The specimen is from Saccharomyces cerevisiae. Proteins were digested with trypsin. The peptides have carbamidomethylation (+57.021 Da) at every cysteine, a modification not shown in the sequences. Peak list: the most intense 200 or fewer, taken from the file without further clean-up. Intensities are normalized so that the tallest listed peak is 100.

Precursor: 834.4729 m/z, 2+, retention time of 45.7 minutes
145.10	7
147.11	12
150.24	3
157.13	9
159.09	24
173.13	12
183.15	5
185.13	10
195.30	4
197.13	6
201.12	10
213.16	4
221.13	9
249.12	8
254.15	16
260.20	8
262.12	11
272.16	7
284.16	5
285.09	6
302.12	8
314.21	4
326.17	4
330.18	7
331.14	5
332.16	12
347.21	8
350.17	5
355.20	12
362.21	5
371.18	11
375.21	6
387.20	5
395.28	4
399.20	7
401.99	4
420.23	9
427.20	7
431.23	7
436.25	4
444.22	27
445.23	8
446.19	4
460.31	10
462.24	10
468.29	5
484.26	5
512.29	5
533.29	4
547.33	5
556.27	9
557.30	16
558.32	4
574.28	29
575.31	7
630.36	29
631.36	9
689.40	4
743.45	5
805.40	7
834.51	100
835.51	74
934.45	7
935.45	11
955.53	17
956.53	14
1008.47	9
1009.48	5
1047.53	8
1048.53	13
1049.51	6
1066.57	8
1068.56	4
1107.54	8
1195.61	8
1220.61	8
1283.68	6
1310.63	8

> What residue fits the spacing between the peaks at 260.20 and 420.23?
Spacing 160.03 -> cysteine (C) with carbamidomethylation, residue mass 160.03.

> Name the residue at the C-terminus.
Lysine (K).

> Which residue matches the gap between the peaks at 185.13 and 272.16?
The step is 87.03; serine (S) has residue mass 87.03 and matches it.

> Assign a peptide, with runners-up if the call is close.
#1 IASITVQPDIPICIK (99%)

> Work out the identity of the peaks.
147.11  y1
157.13  a2
185.13  b2
254.15  b3-H2O
260.20  y2
272.16  b3
314.21  int. ITV
371.18  int. PIC
420.23  y3
468.29  b5-H2O
484.26  int. IPIC
533.29  y9-H2O^2
630.36  y5
631.36  y5 iso1
743.45  y6
955.53  y8
956.53  y8 iso1
1066.57  y9-NH3

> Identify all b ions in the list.
b2 and b3.

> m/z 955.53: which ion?
The ion y8 gives the peak at m/z 955.53; it corresponds to the last 8 residues (PDIPICIK), charge 1+.